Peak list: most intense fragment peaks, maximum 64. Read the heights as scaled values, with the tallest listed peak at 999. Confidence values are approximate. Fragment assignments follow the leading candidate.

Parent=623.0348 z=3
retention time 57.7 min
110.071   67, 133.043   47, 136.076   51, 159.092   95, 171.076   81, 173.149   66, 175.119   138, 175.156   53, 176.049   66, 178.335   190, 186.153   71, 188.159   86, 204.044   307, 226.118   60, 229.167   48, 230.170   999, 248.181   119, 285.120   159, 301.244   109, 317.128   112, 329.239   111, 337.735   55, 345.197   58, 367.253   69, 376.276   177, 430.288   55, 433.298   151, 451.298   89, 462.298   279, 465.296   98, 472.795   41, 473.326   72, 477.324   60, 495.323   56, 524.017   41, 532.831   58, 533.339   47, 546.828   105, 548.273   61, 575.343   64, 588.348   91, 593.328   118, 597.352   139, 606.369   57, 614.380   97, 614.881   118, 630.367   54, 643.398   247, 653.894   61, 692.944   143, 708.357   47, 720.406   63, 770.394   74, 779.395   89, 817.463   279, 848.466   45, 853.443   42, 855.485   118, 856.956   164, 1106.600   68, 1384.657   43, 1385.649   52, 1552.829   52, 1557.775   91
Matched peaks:
136.076 → imm Y
159.092 → imm W
175.119 → y1
230.170 → tag ion
337.735 → b2++
465.296 → b5++
546.828 → b6++
588.348 → b7-H2O++
597.352 → b7++
653.894 → b8++
1106.600 → y9
Best candidate: (tmt)-SK(tmt)SPAYTLVWTR, 90%
Modifications: a TMT 6/10/11-plex tag on the N-terminus and a TMT 6/10/11-plex tag on K2 | Theoretical neutral mass: 1866.0769 Da | Backbone bonds with an ion: 7 of 11 | Protein match: Basement membrane-specific heparan sulfate proteoglycan core protein (HSPG2, P98160) | Residues: 1797-1808 | Measured neutral mass: 1866.083 Da | Order taken from the database: S1-K2, P4-A5, V9-T11

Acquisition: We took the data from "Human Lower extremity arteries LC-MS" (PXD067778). Sample source (organism): Homo sapiens. Recorded for this sample: material: lower extremity artery. The proteins were cleaved with trypsin. Spectra from TripleTOF 5600, fragmentation method HCD.